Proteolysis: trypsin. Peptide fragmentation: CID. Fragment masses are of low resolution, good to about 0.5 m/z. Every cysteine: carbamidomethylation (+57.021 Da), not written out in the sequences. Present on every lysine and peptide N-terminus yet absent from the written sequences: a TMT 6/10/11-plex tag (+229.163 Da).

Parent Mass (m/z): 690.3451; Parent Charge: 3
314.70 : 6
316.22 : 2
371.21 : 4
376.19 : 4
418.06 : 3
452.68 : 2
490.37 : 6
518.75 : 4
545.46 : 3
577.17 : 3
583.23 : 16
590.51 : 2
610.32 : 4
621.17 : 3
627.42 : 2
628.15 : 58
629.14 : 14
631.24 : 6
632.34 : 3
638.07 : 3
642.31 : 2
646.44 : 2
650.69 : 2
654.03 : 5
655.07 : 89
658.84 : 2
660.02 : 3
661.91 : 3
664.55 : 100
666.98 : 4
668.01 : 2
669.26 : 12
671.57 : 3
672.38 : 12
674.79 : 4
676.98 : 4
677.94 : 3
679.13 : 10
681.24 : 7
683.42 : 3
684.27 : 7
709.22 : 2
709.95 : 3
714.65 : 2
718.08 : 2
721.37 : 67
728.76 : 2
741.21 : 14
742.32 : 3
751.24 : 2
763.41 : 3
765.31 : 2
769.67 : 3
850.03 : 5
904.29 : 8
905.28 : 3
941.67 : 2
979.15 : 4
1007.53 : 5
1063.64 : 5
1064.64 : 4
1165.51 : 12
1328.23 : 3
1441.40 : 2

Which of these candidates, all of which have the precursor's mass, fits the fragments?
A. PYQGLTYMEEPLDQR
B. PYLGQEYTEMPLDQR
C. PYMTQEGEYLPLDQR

Option C. Ion matches (b and y): 6 for A, 7 for B and 17 for C.

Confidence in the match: firm, 99%
Fragment matches:
| m/z | ion |
|---|---|
| 418.06 | y(3) |
| 452.68 | y(7)^2 |
| 518.75 | b(7)^2 |
| 583.23 | b(8)^2 |
| 621.17 | b(3) |
| 628.15 | y(5) |
| 629.14 | y(5) iso1 |
| 664.55 | b(9)^2 |
| 721.37 | b(10)^2 |
| 741.21 | y(6) |
| 742.32 | y(6) iso1 |
| 769.67 | b(11)^2 |
| 904.29 | y(7) |
| 905.28 | y(7) iso1 |
| 1165.51 | b(8) |
| 1441.40 | b(10) |